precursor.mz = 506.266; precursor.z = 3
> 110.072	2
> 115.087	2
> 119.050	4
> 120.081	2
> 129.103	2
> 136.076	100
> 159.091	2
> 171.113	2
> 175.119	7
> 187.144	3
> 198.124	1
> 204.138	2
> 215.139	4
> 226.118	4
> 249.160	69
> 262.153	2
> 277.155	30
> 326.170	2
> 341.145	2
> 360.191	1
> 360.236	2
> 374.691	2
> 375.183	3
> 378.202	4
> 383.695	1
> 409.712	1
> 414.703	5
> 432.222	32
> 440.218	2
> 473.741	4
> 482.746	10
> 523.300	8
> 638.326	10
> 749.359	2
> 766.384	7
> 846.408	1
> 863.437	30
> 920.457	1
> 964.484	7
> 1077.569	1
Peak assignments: {"y1": 175.12, "y2": 360.24, "y3": 523.30, "y3 2+": 262.15, "y4": 638.33, "y5": 766.38, "y5 2+": 383.70, "y6": 863.44, "y6 2+": 432.22, "y7": 964.48, "y7 2+": 482.75, "y8": 1077.57, "b2": 277.16, "b3": 440.22, "y5-NH3": 749.36, "y5-H2O 2+": 374.69, "y5-NH3 2+": 375.18, "y6-NH3": 846.41, "y7-H2O 2+": 473.74, "a2": 249.16, "internal-LT-CO": 187.14, "internal-PQ-CO": 198.12, "internal-LT": 215.14, "internal-PQ": 226.12, "internal-PQD": 341.15, "internal-YLT-H2O": 360.19, "internal-YLT": 378.20, "immonium Y": 136.08}
Matches:
1) YLYLTPQDYK(cam)R - strong, 90%
PTMs: carbamidomethylation on K10 | Molecular formula: C71H105N17O20 | Theoretical neutral mass: 1515.7722 Da | Cleavages seen: 9 of 10 | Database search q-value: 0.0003 | From protein: Acetyl-CoA carboxylase 1 (ACACA, Q13085) | Organism: Homo sapiens | Neutral mass: 1515.776 Da | Order taken from the database: Y1-L2

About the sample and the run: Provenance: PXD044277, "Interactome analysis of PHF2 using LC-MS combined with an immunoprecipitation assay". The biological source of the sample is Homo sapiens. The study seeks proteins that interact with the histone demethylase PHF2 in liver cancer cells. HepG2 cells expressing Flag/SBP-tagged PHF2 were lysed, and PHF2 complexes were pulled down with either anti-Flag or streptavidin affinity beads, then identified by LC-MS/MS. Sample conditions: strain: HepG2; material: cells; genotype: overexpression of Flag/SBP-tagged PHF2; extract: streptavidin affinity pull-down; treatment: bait: Flag/SBP-PHF2. Proteolysis was carried out with trypsin. Recorded with HCD fragmentation (instrument: Q Exactive).